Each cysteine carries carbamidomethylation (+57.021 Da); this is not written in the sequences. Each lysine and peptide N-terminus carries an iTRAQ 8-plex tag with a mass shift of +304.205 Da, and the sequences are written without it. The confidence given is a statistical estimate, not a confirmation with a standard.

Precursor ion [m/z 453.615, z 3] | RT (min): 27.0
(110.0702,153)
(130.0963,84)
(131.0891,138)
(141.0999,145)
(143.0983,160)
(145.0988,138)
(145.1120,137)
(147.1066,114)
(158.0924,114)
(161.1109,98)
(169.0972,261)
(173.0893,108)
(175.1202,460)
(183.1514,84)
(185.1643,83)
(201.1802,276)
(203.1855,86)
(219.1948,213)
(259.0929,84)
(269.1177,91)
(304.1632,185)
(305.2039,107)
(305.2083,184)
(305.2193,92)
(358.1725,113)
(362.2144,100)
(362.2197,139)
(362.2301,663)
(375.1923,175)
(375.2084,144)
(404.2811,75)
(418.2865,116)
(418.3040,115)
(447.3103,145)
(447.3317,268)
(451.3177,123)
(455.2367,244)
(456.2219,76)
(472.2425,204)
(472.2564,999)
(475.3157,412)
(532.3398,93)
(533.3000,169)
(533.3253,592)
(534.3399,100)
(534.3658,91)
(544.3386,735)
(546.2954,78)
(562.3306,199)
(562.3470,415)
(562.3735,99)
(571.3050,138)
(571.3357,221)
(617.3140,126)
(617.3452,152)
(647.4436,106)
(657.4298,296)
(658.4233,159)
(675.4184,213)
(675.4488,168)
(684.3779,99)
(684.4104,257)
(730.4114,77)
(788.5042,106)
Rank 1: GLSILVPAER
Assignment confidence: near certain
Modified residues: only the fixed ones
Formula: C54[13C]7H107N16[15N]O17
Cleavages seen: 9 of 9
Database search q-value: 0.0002
From protein: Cupin type-1 domain-containing protein (Ahy_A06g027767, A0A445CPS9)
Residues: 248-257
Precursor neutral mass: 1357.823 Da
Stretches of unproven order: none
Identified fragments:
141.10  internal PA-CO
158.09  y1-NH3
169.10  internal PA
175.12  y1
304.16  y2
305.21  tag ion
358.17  y3-NH3
362.23  b1
375.19  y3
447.33  a2
472.26  y4
475.32  b2
534.37  a3
544.34  b3-H2O
562.35  b3
657.43  b4-H2O
675.42  b4
684.41  y6
788.50  b5

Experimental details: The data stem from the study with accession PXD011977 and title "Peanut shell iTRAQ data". Sample source (organism): Arachis hypogaea. Recorded for this sample: run type: fraction series; material: shell; extract: high-pH reversed-phase peptide fraction; itraq channels: mixed treatment conditions. Proteolysis was carried out with trypsin. Mass spectrometer used: TripleTOF 5600.